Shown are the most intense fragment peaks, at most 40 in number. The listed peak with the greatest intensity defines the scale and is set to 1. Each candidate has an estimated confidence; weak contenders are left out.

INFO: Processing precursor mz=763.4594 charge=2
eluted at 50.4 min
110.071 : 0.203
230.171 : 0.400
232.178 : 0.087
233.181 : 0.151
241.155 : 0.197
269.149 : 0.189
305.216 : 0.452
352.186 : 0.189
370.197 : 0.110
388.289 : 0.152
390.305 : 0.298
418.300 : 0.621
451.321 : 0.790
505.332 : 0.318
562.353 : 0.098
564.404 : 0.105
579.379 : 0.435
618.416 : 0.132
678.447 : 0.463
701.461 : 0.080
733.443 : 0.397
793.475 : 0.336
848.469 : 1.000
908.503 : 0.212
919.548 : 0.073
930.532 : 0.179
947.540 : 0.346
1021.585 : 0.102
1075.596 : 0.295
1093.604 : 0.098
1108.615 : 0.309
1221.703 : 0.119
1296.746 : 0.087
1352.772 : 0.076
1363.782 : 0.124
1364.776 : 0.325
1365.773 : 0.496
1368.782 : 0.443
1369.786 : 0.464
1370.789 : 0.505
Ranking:
- (+304.21)-LSLDDVQK(+304.21) (high)
Chemical formula: C55[13C]14H118N12[15N]4O21
Error: +2.2 ppm
Explained intensity: 58%
Cleavages seen: 7 of 7
From protein: Nipped-B-like protein (NIPBL, Q6KC79)
Protein positions: 1008-1015
Species: Homo sapiens
Observed mass: 1524.904 Da
Order taken from the database: none
Identified fragments:
ion	m/z
intact tag	305.216
a1	390.305
b1	418.300
y1	451.321
b2	505.332
y2-17	562.353
y2	579.379
b3	618.416
y3	678.447
b4	733.443
y4	793.475
b5	848.469
y5	908.503
a6	919.548
b6	947.540
y6	1021.585
b7	1075.596
y7	1108.615

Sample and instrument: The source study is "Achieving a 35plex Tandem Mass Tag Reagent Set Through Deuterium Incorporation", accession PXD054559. Sample: Homo sapiens. Conditions of this sample: material: cells. Digestion of the proteins employed trypsin. Peptide fragmentation: HCD.